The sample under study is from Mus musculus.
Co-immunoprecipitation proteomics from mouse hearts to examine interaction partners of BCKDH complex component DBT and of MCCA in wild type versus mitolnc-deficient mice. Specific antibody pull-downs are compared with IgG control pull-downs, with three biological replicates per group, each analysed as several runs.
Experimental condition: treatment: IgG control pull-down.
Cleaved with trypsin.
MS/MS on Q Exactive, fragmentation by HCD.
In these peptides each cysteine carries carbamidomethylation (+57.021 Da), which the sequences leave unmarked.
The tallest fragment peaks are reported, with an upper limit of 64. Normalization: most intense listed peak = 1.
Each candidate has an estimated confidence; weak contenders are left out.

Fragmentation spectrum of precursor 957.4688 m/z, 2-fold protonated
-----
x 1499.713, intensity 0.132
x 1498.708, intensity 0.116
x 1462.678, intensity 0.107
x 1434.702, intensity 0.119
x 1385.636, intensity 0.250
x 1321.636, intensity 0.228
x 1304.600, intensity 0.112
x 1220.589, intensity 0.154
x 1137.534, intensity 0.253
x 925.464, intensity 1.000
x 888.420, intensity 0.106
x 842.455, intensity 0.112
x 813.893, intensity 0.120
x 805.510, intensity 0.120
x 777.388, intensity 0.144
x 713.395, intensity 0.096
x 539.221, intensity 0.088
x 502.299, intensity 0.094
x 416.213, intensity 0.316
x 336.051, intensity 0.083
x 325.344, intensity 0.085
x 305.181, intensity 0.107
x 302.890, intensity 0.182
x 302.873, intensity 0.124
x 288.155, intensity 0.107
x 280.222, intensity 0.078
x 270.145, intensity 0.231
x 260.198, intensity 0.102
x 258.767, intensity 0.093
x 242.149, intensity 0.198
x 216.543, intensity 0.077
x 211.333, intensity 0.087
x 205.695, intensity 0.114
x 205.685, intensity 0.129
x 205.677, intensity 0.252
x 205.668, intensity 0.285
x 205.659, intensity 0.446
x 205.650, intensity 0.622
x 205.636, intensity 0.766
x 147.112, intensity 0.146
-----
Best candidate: SSIQITGALEDQM(ox)NQLK with a sodium ion in place of a proton (+21.982 Da); the site is not settled (40%)
Neutral mass: 1912.923 Da
Identified fragments: y1 = 147.112, GAL internal = 242.149, y2 = 260.198, b3-18 = 270.145, b3 = 288.155, b4 = 416.213, y4 = 502.299, y6-64 = 713.395, y6 = 777.388, y14^2 = 813.893, p-64^2 = 925.464, b11 = 1137.534, y11-64 = 1220.589, y12-64 = 1321.636, y12 = 1385.636, b14-64 = 1462.678, y13 = 1498.708, y13 isotope = 1499.713